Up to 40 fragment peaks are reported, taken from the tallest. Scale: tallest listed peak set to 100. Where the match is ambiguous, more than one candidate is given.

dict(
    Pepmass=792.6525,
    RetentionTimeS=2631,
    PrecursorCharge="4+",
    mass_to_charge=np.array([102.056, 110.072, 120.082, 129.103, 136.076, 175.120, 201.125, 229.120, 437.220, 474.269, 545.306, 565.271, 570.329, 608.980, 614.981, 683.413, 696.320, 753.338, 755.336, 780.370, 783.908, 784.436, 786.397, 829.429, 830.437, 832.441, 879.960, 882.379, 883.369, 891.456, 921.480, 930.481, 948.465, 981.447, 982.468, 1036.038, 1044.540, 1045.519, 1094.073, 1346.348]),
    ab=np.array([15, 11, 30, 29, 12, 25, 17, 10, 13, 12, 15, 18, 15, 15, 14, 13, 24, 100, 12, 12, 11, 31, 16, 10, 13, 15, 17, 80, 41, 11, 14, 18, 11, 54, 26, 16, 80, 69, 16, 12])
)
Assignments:
102.06	imm(E)
120.08	imm(F)
129.10	a2
175.12	y1
201.13	internal TV
229.12	internal VE
437.22	y3
565.27	y4
570.33	b6
683.41	b7
696.32	y5
753.34	y6
829.43	b16²⁺
879.96	b17²⁺
882.38	y7
921.48	b18-H2O²⁺
930.48	b18²⁺
981.45	y8
1036.04	b20-NH3²⁺
1044.54	b20²⁺
1094.07	b21²⁺
Top candidate: VGKEGVITVEEAKGMETTLDVVEGMQFDR
Confidence: highly likely
Mods: none; Chemical formula: C135H223N35O48S2; Calculated monoisotopic mass: 3166.5526 Da; Explained intensity: 63%; Bonds covered: 13 of 28; Source protein: Chaperonin GroEL (groL, A0A4V0YRB5); Position in protein: 169-197; Precursor neutral mass: 3166.581 Da; Stretches of unproven order: V1-V6, T8-E16, L19-D20, F27-D28

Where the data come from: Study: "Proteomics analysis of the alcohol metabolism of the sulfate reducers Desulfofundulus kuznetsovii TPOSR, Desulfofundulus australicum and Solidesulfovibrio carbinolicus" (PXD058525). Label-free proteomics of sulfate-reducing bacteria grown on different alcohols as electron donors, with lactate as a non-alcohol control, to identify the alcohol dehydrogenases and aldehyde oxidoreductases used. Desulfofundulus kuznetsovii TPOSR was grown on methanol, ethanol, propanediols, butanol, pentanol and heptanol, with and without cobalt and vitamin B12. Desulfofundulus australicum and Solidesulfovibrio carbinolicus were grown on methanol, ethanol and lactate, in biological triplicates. The sample: material: cells; genotype: wild type; treatment: electron donor: methanol; dose: 20 mM; medium: sulfate basal medium with cobalt and vitamin B12; time: mid-exponential phase. Digestion of the proteins employed trypsin. Acquisition details: instrument Orbitrap Exploris 480, fragmentation HCD.